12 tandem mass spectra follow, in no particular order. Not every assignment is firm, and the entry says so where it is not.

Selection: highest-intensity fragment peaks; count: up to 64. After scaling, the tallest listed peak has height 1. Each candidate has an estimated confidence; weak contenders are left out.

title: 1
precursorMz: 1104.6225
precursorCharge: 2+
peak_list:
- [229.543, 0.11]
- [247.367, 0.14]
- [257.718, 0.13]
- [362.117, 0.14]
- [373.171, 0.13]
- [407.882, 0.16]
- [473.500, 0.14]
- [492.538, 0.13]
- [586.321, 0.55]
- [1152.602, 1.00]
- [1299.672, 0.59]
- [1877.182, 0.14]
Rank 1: LLTLLNQLFPLGNGQPVNEK
Est. probability: 60%
Alternatives: none
Ion assignments: y11 at 1152.602, y12 at 1299.672, y5 at 586.321, y3-NH3 at 373.171

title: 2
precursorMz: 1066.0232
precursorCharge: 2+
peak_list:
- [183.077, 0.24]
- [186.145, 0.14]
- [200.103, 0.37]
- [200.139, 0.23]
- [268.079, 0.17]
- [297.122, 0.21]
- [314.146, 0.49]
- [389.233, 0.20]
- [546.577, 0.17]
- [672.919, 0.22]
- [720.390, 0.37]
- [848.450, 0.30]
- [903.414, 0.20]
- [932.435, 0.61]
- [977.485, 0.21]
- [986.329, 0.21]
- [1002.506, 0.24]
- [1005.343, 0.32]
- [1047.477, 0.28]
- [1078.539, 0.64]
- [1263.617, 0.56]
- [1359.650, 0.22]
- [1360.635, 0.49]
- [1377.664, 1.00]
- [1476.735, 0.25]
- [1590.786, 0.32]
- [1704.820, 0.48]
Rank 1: AQNINNVNGQTEQTNTSGIK
Est. probability: 99%
Alternatives: none
Precursor error: +0.8 ppm
Ion assignments: y13 at 1377.664, y10 at 1078.539, y12 at 1263.617, b3 at 314.146, y13-NH3 at 1360.635, y16 at 1704.820, y7 at 720.390, b2 at 200.103, y15 at 1590.786, y8 at 848.450, y14 at 1476.735, b2-NH3 at 183.077, y13-H2O at 1359.650, y9 at 977.485, b3-NH3 at 297.122

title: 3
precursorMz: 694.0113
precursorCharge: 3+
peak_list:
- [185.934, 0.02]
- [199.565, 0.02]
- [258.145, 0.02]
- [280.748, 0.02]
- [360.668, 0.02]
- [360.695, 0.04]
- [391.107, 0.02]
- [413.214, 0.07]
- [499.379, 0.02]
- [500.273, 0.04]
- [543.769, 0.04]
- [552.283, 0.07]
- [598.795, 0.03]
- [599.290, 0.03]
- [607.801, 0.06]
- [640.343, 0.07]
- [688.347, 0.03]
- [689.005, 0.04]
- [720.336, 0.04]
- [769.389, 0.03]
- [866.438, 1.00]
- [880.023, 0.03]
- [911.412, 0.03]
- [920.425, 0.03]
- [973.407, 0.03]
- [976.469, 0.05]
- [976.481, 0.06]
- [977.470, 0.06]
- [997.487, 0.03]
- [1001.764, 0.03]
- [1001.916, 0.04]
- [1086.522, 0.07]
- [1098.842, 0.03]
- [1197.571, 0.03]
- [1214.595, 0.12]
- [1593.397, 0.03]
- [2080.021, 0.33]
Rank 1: KLEEKEEEAQPEVQHEK
Est. probability: 90%
Alternatives: none
Precursor error: +0.0 ppm
Ion assignments: y7 at 866.438, precursor at 2080.021, b10 at 1214.595, y5 at 640.343, b9 at 1086.522, y3 at 413.214, b10++ at 607.801, y8-H2O at 976.481, y8-NH3 at 977.470, y16++ at 976.469, b9++ at 543.769, int(PEVQHE) at 720.336, b4 at 500.273, b8-H2O at 997.487, b10-NH3++ at 599.290, precursor-NH3+++ at 688.347, y6 at 769.389, y15-NH3++ at 911.412, b10-H2O++ at 598.795, b10-NH3 at 1197.571, y2-H2O at 258.145

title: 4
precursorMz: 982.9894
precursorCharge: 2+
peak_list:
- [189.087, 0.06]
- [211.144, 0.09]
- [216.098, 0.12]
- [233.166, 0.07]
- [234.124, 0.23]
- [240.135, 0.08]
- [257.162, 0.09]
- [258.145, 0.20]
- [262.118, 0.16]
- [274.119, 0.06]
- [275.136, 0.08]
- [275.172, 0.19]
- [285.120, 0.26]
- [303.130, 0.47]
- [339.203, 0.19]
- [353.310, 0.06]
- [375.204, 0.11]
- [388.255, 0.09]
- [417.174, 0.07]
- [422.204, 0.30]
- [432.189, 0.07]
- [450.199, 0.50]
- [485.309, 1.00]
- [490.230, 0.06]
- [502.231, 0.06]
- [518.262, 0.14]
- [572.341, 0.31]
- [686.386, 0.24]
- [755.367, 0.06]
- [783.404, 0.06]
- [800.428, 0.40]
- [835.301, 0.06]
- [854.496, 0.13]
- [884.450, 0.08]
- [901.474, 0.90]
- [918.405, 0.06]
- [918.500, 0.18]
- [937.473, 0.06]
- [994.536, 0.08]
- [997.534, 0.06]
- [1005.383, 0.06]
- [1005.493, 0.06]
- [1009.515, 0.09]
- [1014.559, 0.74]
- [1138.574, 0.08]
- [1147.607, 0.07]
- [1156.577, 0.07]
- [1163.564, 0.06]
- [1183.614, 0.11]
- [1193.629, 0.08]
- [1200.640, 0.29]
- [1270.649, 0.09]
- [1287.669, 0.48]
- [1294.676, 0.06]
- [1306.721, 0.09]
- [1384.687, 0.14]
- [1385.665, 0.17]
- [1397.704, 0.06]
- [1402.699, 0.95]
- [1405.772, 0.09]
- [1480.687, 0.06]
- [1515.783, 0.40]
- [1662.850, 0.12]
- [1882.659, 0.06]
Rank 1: STNFIDSWLTNNSPIQK
Est. probability: 99%
Alternatives: none
Precursor error: +0.1 ppm
Ion assignments: y4 at 485.309, y12 at 1402.699, y8 at 901.474, y9 at 1014.559, b4 at 450.199, y11 at 1287.669, b3 at 303.130, y13 at 1515.783, y7 at 800.428, y5 at 572.341, a4 at 422.204, y10 at 1200.640, b3-H2O at 285.120, y6 at 686.386, int(NF-CO) at 234.124, y2-NH3 at 258.145, y2 at 275.172, int(PIQ) at 339.203, y12-NH3 at 1385.665, int(NF) at 262.118, y12-H2O at 1384.687, int(TN) at 216.098, y14 at 1662.850, int(NFI) at 375.204, y10-NH3 at 1183.614, y11-NH3 at 1270.649, int(PI) at 211.144, y2-H2O at 257.162, y3 at 388.255, y8-NH3 at 884.450, a3 at 275.136, int(TNNS) at 417.174, b4-H2O at 432.189, b2 at 189.087, int(NFID) at 490.230, y9-NH3 at 997.534, int(IDSW) at 502.231, int(SW) at 274.119, y7-NH3 at 783.404

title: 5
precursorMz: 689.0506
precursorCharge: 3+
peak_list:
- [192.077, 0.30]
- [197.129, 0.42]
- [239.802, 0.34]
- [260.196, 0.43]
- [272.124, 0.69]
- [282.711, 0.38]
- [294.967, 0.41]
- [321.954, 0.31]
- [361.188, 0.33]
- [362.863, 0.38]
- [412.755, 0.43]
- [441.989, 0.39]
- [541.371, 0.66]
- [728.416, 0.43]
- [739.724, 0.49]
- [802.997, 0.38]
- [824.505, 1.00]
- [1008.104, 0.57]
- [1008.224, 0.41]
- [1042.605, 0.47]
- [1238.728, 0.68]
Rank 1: GDVVDDIIPVFAPWPALLK
Est. probability: 90%
Alternatives: none
Precursor error: +0.2 ppm
Ion assignments: y7 at 824.505, b3 at 272.124, y11 at 1238.728, y5 at 541.371, y9 at 1042.605, y7++ at 412.755, y2 at 260.196, int(PV) at 197.129

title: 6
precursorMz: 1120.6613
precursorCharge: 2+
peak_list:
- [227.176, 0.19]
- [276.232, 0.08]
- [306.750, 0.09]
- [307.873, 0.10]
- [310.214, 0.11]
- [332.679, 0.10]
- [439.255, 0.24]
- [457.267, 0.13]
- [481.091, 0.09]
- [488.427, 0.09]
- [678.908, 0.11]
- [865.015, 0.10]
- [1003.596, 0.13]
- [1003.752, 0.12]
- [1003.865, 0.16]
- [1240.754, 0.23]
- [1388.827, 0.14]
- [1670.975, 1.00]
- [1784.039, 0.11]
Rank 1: ILETIPSVFPVQTISELLLK
Est. probability: 60%
Alternatives: none
Ion assignments: y15 at 1670.975, b4-H2O at 439.255, y11 at 1240.754, b2 at 227.176, b4 at 457.267

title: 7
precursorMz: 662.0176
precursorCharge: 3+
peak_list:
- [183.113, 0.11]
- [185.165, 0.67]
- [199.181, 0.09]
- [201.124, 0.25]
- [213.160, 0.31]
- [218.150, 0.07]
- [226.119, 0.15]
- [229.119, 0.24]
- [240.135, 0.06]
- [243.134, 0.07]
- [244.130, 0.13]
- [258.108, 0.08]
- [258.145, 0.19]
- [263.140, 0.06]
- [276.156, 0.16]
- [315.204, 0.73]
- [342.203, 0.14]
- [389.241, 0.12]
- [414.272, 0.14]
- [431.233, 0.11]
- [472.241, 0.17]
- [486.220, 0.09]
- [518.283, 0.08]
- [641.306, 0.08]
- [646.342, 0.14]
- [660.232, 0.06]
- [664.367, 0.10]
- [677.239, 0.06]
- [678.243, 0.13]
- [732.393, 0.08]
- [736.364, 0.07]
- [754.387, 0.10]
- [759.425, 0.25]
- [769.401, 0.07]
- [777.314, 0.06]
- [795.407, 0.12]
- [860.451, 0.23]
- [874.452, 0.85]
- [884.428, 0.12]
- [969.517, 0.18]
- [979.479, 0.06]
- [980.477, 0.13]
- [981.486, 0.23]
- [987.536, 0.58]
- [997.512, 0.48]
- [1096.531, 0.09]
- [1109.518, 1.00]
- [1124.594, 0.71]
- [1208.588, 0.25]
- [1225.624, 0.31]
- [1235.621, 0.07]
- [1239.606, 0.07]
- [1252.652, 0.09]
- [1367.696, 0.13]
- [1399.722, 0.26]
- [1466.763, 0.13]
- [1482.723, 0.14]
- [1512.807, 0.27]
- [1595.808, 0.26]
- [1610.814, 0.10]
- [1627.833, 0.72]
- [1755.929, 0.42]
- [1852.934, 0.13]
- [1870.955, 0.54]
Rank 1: LDKDLFQHIDIQELEK
Est. probability: 99%
Alternatives: none
Precursor error: -0.2 ppm
Ion assignments: y7 at 874.452, y13 at 1627.833, y9 at 1124.594, y8 at 987.536, y15 at 1870.955, b8 at 997.512, y14 at 1755.929, b10 at 1225.624, y12 at 1512.807, b13 at 1595.808, y11 at 1399.722, a2 at 201.124, y6 at 759.425, b10-NH3 at 1208.588, b2 at 229.119, b7 at 860.451, y2-H2O at 258.145, y8-H2O at 969.517, b4 at 472.241, y2 at 276.156, int(IDI) at 342.203, y5 at 646.342, int(DK) at 244.130, b8-NH3 at 980.477, b12 at 1466.763, y15-H2O at 1852.934, y3 at 389.241, y13-NH3 at 1610.814, int(DIQE) at 486.220, y10 at 1252.652, int(QE) at 258.108, y4 at 518.283, b6 at 732.393, y10-NH3 at 1235.621, int(EL) at 243.134

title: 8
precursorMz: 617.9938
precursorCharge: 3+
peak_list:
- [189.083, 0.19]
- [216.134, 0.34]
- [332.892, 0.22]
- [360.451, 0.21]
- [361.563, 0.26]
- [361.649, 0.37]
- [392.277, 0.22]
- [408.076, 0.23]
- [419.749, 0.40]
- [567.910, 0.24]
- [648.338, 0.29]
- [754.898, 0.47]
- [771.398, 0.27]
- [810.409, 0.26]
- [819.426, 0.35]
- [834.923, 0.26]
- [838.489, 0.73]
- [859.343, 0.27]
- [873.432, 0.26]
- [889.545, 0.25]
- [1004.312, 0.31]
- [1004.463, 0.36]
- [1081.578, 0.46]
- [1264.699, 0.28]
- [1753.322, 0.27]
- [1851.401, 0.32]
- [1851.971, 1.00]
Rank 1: SKQEQAVNEPNNRPLK
Est. probability: 90%
Alternatives: none
Precursor error: -0.2 ppm
Ion assignments: precursor at 1851.971, y7 at 838.489, y13++ at 754.898, y9 at 1081.578, y7++ at 419.749, b2 at 216.134, b7 at 771.398, y14-NH3++ at 810.409

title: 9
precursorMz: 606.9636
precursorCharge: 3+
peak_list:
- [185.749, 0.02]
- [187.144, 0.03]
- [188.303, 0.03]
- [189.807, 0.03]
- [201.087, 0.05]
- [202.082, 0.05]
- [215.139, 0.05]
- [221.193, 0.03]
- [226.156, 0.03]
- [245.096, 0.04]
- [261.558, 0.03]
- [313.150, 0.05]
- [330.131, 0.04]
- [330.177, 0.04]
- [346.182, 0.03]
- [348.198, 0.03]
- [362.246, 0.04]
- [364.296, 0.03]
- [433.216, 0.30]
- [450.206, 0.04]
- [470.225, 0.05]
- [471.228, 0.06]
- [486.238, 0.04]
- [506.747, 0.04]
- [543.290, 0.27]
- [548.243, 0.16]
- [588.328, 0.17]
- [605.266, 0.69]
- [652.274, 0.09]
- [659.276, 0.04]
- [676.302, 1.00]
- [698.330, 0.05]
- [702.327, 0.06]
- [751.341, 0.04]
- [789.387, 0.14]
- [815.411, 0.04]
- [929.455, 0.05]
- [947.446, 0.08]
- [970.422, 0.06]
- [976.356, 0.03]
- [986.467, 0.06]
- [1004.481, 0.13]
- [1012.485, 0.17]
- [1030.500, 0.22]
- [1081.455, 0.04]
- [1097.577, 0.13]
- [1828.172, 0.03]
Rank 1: SNKPM[Oxidation]QLGGTIAGDSGNR
Est. probability: 99%
Alternatives: none
Precursor error: -0.0 ppm
Ion assignments: y7 at 676.302, y6 at 605.266, y4 at 433.216, b10 at 1030.500, b10-H2O at 1012.485, y5 at 548.243, y8 at 789.387, y11 at 1004.481, y10 at 947.446, y11-H2O at 986.467, b6 at 702.327, b2 at 202.082, int(TI) at 215.139, b3-NH3 at 313.150, b9 at 929.455, int(PM[Oxidation]) at 245.096, b10-H2O++ at 506.747, b7 at 815.411, y7-NH3 at 659.276, b3 at 330.177, int(PM[Oxidation]QL) at 486.238, int(TI-CO) at 187.144, y3 at 346.182, int(KP) at 226.156

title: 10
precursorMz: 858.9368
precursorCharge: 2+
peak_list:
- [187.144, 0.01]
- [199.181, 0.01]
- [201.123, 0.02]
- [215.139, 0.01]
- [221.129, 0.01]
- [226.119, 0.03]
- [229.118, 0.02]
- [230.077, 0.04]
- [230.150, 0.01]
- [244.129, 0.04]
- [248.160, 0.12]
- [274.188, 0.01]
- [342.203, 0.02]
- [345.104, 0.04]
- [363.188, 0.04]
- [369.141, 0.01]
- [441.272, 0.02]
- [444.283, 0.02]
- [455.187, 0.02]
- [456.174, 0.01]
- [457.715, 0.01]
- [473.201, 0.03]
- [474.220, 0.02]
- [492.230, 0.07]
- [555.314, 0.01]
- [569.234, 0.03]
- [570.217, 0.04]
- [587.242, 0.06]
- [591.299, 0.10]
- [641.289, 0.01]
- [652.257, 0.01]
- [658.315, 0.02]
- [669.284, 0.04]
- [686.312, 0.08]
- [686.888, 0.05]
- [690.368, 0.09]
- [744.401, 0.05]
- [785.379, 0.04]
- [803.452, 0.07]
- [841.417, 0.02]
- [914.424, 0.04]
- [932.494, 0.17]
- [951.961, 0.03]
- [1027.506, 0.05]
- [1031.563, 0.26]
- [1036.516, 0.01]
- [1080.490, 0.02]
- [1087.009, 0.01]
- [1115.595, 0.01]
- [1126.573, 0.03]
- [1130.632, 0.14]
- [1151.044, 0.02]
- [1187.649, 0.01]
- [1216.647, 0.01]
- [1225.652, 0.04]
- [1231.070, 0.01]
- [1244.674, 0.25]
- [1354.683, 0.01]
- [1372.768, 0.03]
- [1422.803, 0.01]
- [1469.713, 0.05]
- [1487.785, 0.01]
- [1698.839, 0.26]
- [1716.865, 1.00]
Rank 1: NDDKNVVEIVVEDTK
Est. probability: 99%
Alternatives: none
Precursor error: +0.7 ppm
Ion assignments: precursor at 1716.865, y9 at 1031.563, y11 at 1244.674, y8 at 932.494, y10 at 1130.632, y2 at 248.160, y5 at 591.299, y6 at 690.368, b6 at 686.312, y4 at 492.230, y7 at 803.452, b5 at 587.242, y13++ at 744.401, y12++ at 686.888, b9 at 1027.506, b13 at 1469.713, b2 at 230.077, int(DK) at 244.129, y3 at 363.188, b6-NH3 at 669.284, b8 at 914.424, b11 at 1225.652, b5-NH3 at 570.217, b3 at 345.104, b7 at 785.379, b10 at 1126.573, y12 at 1372.768, b5-H2O at 569.234, b4 at 473.201, y4-H2O at 474.220, a6 at 658.315, int(VEI) at 342.203, b4-H2O at 455.187, int(VVEI) at 441.272, int(VE-CO) at 201.123, int(VE) at 229.118, b4-NH3 at 456.174, b12 at 1354.683, y2-H2O at 230.150, y13 at 1487.785, b8++ at 457.715

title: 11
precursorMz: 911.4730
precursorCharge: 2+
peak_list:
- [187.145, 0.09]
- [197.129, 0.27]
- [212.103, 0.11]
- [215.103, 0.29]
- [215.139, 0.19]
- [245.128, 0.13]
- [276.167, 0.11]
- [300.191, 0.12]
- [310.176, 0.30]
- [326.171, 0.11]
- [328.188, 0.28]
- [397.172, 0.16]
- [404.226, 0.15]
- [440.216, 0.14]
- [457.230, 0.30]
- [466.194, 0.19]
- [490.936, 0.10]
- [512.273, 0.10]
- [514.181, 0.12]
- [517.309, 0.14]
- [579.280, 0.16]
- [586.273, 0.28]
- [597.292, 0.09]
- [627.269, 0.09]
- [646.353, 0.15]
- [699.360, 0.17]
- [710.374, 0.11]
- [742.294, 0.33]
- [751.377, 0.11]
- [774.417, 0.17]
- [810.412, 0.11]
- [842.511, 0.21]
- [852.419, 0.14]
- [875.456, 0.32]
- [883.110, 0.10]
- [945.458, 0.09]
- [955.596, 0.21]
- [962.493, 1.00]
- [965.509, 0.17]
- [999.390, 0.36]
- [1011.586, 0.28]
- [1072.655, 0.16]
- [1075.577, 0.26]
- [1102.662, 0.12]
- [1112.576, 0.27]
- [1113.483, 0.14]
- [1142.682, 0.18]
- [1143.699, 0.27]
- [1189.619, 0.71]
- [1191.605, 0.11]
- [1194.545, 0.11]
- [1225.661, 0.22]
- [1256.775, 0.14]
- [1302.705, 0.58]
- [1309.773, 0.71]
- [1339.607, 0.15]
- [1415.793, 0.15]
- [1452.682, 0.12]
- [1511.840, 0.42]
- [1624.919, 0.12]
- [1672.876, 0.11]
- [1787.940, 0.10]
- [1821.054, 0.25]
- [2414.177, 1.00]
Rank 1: [Gln->pyro-Glu]-QDGLSILFLTGQFASNK
Est. probability: 90%
Alternatives: none
Precursor error: +0.3 ppm
Ion assignments: y10 at 1112.576, y11 at 1225.661, b5-H2O at 466.194, y9 at 965.509, b6-H2O at 579.280, b4 at 397.172, y8 at 852.419, b7 at 710.374, y7 at 751.377, b6 at 597.292

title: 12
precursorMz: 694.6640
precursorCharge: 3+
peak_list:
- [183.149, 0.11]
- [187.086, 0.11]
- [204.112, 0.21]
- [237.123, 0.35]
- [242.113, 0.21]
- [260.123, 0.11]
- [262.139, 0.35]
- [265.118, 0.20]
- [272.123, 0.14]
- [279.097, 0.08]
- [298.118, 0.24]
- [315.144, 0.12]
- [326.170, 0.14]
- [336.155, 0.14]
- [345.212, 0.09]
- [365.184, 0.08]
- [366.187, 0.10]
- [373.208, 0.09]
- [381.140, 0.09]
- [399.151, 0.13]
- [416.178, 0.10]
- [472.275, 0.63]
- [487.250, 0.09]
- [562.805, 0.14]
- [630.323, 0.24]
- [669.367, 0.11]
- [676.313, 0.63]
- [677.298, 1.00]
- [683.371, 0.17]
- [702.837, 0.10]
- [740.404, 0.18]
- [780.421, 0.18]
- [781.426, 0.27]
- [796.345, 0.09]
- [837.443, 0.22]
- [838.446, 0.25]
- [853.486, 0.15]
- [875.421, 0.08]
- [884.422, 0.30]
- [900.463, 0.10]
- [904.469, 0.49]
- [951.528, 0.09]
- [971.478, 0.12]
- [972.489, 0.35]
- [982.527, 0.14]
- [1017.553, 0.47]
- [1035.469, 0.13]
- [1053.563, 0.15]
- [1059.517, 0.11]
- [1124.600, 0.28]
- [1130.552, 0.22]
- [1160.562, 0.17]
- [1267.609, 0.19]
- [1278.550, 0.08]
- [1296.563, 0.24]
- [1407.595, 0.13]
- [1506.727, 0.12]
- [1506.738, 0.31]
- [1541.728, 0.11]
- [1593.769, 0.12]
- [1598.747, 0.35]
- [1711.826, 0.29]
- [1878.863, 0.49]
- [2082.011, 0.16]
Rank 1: WQSSSPAAHTEGELEPIDK
Est. probability: 90%
Alternatives: none
Precursor error: +0.0 ppm
Ion assignments: y4 at 472.275, y18-NH3 at 1878.863, y2 at 262.139, y14 at 1506.738, y17++ at 884.422, b2-NH3 at 298.118, y10 at 1130.552, y11 at 1267.609, int(SSP) at 272.123, int(PID) at 326.170, b10-H2O at 1035.469, b2 at 315.144, y15 at 1593.769, y8 at 900.463, y17-H2O++ at 875.421

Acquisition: Taxonomy: Saccharomyces cerevisiae. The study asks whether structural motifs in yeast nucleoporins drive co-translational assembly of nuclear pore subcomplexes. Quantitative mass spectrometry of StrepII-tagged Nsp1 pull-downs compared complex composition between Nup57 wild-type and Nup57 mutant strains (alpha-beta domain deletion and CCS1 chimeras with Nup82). Protease used: trypsin. Measured on Orbitrap Fusion Lumos. Fragments with a clear isotope pattern were recalculated as singly charged ions.